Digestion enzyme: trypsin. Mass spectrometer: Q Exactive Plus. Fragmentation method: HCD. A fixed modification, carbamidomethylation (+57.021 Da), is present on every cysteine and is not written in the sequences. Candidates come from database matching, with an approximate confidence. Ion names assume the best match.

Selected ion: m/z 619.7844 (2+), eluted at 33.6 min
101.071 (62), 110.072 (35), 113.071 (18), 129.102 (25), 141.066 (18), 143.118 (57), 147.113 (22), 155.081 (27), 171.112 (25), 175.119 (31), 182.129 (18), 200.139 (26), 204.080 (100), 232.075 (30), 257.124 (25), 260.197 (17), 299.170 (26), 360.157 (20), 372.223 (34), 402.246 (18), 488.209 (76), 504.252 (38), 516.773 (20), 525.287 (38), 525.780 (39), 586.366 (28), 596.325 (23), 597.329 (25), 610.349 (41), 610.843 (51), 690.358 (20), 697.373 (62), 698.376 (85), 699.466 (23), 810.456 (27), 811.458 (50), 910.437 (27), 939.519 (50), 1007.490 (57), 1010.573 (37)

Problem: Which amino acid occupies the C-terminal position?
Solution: K (lysine).

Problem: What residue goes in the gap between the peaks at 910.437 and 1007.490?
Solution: The gap is 97.053, which matches proline (P), residue mass 97.053.

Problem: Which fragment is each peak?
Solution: 147.113 -> y1, 372.223 -> y3, 690.358 -> y6, 910.437 -> y8, 1007.490 -> y9, 504.252 -> y9 2+, 232.075 -> b2, 129.102 -> y1-H2O, 204.080 -> a2, 101.071 -> imm. Q

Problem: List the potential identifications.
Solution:
1) CAPGYFGNPQK (prob. 99%)
Probable second peptide in the scan: GLQQITGHGGLR, charge 2, m/z 618.85; its peaks: 171.112 -> b2, 175.119 -> y1, 299.170 -> b3, 402.246 -> y4, 596.325 -> y6, 697.373 -> y7, 810.456 -> y8